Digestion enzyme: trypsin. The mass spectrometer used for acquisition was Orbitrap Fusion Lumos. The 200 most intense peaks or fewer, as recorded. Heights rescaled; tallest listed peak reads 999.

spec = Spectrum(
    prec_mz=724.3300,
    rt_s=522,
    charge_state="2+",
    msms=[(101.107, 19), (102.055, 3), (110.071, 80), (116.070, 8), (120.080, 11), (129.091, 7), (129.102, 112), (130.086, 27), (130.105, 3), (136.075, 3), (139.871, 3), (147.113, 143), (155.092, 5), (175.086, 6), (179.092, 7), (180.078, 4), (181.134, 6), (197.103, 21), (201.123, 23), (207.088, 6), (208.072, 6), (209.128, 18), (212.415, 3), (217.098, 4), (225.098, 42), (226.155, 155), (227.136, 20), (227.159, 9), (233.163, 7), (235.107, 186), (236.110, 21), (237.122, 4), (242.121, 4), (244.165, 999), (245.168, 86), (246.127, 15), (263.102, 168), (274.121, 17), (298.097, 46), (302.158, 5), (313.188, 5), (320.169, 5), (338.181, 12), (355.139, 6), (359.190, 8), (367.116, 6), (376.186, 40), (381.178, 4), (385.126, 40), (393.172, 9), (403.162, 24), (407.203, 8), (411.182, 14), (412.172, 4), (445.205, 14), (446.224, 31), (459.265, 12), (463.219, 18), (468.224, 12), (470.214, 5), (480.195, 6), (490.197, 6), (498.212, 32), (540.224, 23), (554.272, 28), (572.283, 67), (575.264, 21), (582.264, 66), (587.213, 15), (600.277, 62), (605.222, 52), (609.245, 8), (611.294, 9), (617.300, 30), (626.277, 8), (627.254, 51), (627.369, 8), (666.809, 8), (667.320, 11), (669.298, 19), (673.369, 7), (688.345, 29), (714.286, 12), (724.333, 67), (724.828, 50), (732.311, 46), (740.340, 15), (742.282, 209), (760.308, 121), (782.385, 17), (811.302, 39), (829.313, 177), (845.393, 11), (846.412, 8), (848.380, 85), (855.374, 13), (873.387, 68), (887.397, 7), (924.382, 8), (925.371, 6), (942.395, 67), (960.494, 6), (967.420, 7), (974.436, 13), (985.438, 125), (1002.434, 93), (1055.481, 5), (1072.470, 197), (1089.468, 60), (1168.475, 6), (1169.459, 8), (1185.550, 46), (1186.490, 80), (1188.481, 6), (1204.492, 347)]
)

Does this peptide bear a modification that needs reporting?
Yes. On the peptide: carbamidomethylation on C6.

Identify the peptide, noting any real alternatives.
DFLSHC[Carbamidomethyl]LESDPK
Assignment confidence: 99%

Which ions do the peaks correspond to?
101.107,K immonium
102.055,E immonium
110.071,H immonium
120.080,F immonium
129.102,y1-H2O
130.086,y1-NH3
130.105,y1-H2O 13C
147.113,y1
197.103,int SH-CO
201.123,int LS
207.088,int SH-H2O
225.098,int SH
226.155,y2-H2O
227.136,y2-NH3
227.159,y2-H2O 13C
235.107,a2
236.110,a2 13C
244.165,y2
245.168,y2 13C
246.127,int C[Carbamidomethyl]L-CO
263.102,b2
274.121,int C[Carbamidomethyl]L
298.097,int HC[Carbamidomethyl]
320.169,int LSH-H2O
338.181,int LSH
359.190,y3
367.116,int SHC[Carbamidomethyl]-H2O
376.186,b3
385.126,int SHC[Carbamidomethyl]
403.162,int C[Carbamidomethyl]LE
411.182,int HC[Carbamidomethyl]L
445.205,b4-H2O
446.224,y4
463.219,b4
490.197,int C[Carbamidomethyl]LES
498.212,int LSHC[Carbamidomethyl]
540.224,int HC[Carbamidomethyl]LE
572.283,a5
575.264,y5
582.264,b5-H2O
600.277,b5
666.809,y11++
688.345,y6
724.333,precursor++
724.828,precursor++ 13C
732.311,a6
760.308,b6
845.393,a7
848.380,y7
855.374,b7-H2O
873.387,b7
967.420,y8-H2O
974.436,a8
985.438,y8
1002.434,b8
1072.470,y9
1089.468,b9
1185.550,y10
1186.490,b10-H2O
1204.492,b10

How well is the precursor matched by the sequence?
m/z (calc) = 724.3297; error = +0.4 ppm.

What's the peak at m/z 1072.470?
The m/z 1072.470 peak is y9, meaning the last 9 residues (SHCLESDPK), charge 1+.